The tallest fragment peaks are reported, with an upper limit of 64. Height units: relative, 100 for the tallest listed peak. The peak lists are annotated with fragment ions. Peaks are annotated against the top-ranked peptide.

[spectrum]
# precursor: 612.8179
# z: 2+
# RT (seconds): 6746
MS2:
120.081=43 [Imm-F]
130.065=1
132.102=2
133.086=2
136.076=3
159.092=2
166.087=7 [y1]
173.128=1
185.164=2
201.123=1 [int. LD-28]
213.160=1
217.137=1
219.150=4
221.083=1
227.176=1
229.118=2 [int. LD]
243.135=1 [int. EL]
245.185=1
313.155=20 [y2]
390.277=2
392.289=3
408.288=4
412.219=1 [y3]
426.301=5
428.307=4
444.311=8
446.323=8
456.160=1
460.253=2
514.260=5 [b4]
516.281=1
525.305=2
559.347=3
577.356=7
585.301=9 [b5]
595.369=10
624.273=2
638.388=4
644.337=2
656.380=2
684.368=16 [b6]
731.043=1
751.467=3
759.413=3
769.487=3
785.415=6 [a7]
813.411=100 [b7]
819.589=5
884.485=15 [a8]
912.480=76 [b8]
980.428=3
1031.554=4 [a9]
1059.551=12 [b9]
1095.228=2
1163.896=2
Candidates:
1) RELDAVEVFF | 0.99
Mods: none
Error: +2.1 ppm
Matched intensity: 74%
Bonds covered: 6 of 9
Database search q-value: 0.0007
Species: Homo sapiens
Measured neutral mass: 1223.621 Da
Residues the ladder does not order: R1-D4

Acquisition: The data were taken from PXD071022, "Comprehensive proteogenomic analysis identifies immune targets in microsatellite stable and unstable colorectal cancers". Sample: Homo sapiens. Recorded for this sample: material: primary tumor tissue (colon); clinical group: colorectal adenocarcinoma; extract: HLA class I peptides (W6/32 immunoprecipitation). The experiment did not involve protease digestion of the sample. Measurements were performed with Orbitrap Ascend as the instrument.